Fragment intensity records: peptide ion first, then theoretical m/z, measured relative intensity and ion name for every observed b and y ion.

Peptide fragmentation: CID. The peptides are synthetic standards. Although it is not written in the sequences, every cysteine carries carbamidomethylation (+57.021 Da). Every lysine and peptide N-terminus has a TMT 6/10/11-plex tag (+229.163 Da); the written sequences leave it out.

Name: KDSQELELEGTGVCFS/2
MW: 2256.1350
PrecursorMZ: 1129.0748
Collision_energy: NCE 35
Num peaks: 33
413.149 6 y3
512.217 5 y4
569.239 7 y5
587.428 13 b1
670.286 4 y6
701.403 35 b8++
702.455 55 b2
727.308 17 y7
765.924 79 b9++
789.487 5 b3
794.435 36 b10++
844.959 28 b11++
856.351 13 y8
873.470 91 b12++
917.546 17 b4
923.004 73 b13++
969.435 13 y9
1003.019 100 b14++
1046.588 38 b5
1076.553 76 b15++
1098.477 30 y10
1159.672 29 b6
1211.561 18 y11
1288.715 54 b7
1340.604 2 y12
1401.799 45 b8
1530.842 74 b9
1555.694 5 y14
1587.863 12 b10
1670.721 5 y15
1688.911 8 b11
1745.932 5 b12
1845.001 14 b13

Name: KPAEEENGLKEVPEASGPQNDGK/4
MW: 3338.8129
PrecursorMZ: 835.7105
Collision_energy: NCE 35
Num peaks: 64
376.276 6 y1
378.263 2 b3++
433.297 31 y2
442.784 3 b4++
444.243 13 y6++
472.754 11 y7++
507.305 3 b5++
516.270 4 y8++
548.324 16 y3
551.788 2 y9++
571.827 4 b6++
587.428 5 b1
595.356 3 b10+++
628.848 5 b7++
638.683 26 y14+++
657.359 5 b8++
662.367 27 y4
664.836 15 y11++
671.393 100 b12+++
703.743 3 b13+++
714.370 5 y12++
733.399 2 y17+++
746.758 17 b14+++
755.518 2 b3
770.437 19 b15+++
776.413 3 y18+++
778.891 3 y13++
790.426 8 y5
799.447 34 b16+++
818.455 32 b17+++
819.427 11 y19+++
850.805 4 b18+++
884.561 5 b4
886.120 1 y21+++
887.478 13 y6
892.530 2 b10++
893.492 31 b19+++
918.471 1 y22+++
931.506 13 b20+++
944.500 7 y7
957.051 4 b11++
957.520 9 y14++
969.848 26 b21+++
988.855 4 b22+++
1006.585 64 b12++
1013.603 1 b5
1014.062 4 y15++
1031.532 8 y8
1042.573 1 y16++
1055.112 3 b13++
1099.594 2 y17++
1102.569 2 y9
1119.633 17 b14++
1142.646 1 b6
1155.151 27 b15++
1164.116 3 y18++
1198.667 29 b16++
1227.178 44 b17++
1228.637 21 y19++
1313.710 1 b8
1328.664 9 y11
1339.734 1 b19++
1426.794 1 b9
1427.733 1 y12

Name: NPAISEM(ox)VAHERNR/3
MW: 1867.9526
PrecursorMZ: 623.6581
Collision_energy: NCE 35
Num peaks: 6
344.213 50 b1
514.756 50 y8++
574.306 50 y4
712.419 50 b5
763.381 100 y13++
847.928 50 b13++

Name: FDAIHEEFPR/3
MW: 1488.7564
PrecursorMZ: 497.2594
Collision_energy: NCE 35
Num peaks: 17
175.119 2 y1
272.172 4 y2
377.239 1 b1
407.226 100 b5++
419.240 15 y3
464.238 1 y7++
471.748 16 b6++
492.266 19 b2
536.269 18 b7++
548.283 30 y4
563.303 25 b3
609.803 5 b8++
658.330 3 b9++
676.387 72 b4
677.325 87 y5
813.446 1 b5
814.384 11 y6

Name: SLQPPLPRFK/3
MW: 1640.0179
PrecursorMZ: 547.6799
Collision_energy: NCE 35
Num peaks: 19
317.202 11 b1
376.276 18 y1
388.753 11 y4++
430.286 22 b2
445.295 1 y5++
493.821 4 y6++
523.344 28 y2
542.347 36 y7++
558.345 100 b3
559.848 35 b8++
606.377 16 y8++
633.382 5 b9++
655.398 3 b4
662.919 36 y9++
679.445 3 y3
776.498 7 y4
865.534 18 b6
986.635 4 y6
1083.688 18 y7

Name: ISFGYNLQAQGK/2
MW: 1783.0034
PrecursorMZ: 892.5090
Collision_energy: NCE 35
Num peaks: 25
343.254 44 b1
376.276 21 y1
430.286 44 b2
433.297 60 y2
561.356 44 y3
577.355 28 b3
604.335 1 y9++
632.393 100 y4
634.376 37 b4
677.869 1 y10++
721.385 1 y11++
760.451 52 y5
797.440 42 b5
873.536 47 y6
911.482 54 b6
987.578 44 y7
1024.567 52 b7
1150.642 29 y8
1152.625 64 b8
1207.663 67 y9
1223.662 35 b9
1351.721 36 b10
1354.732 46 y10
1408.742 12 b11
1441.764 97 y11

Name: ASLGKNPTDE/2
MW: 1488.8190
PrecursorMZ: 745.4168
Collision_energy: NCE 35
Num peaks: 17
301.207 2 b1
388.239 3 b2
458.305 4 b5++
461.188 2 y4
466.748 1 y6++
501.323 5 b3
515.326 16 b6++
558.345 1 b4
563.853 2 b7++
614.377 7 b8++
671.890 100 b9++
915.603 2 b5
932.489 1 y6
989.510 6 y7
1029.646 5 b6
1102.594 2 y8
1189.626 5 y9

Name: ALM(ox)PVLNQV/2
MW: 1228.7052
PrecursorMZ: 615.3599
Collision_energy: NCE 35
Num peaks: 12
246.145 10 y2
360.188 34 y3
414.291 14 b2
473.272 38 y4
561.327 86 b3
572.340 4 y5
669.393 60 y6
757.448 80 b5
816.428 10 y7
870.532 100 b6
929.512 2 y8
984.575 34 b7

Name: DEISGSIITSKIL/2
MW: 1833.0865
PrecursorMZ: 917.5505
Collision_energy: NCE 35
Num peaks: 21
345.197 24 b1
474.240 41 b2
587.324 25 b3
602.444 8 y3
674.356 15 b4
689.476 18 y4
731.377 11 b5
790.524 41 y5
795.461 78 b11++
818.409 26 b6
852.003 100 b12++
931.493 19 b7
1016.692 15 y7
1044.578 28 b8
1103.724 10 y8
1145.625 10 b9
1160.745 21 y9
1232.657 3 b10
1247.777 46 y10
1360.861 18 y11
1489.904 11 y12

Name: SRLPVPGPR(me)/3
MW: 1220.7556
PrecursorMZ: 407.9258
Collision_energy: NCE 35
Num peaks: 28
143.597 2 y2++
172.108 3 y3++
189.135 5 y1
220.634 28 y4++
237.155 45 b2++
270.169 1 y5++
286.187 4 y2
293.697 14 b3++
317.202 3 b1
318.695 3 y6++
342.224 10 b4++
343.209 11 y3
375.237 9 y7++
391.758 32 b5++
440.262 100 y4
440.284 1 b6++
453.288 1 y8++
468.795 45 b7++
473.303 10 b2
517.321 47 b8++
539.330 100 y5
586.387 4 b3
636.383 21 y6
683.440 1 b4
749.467 6 y7
782.509 4 b5
879.561 2 b6
936.583 1 b7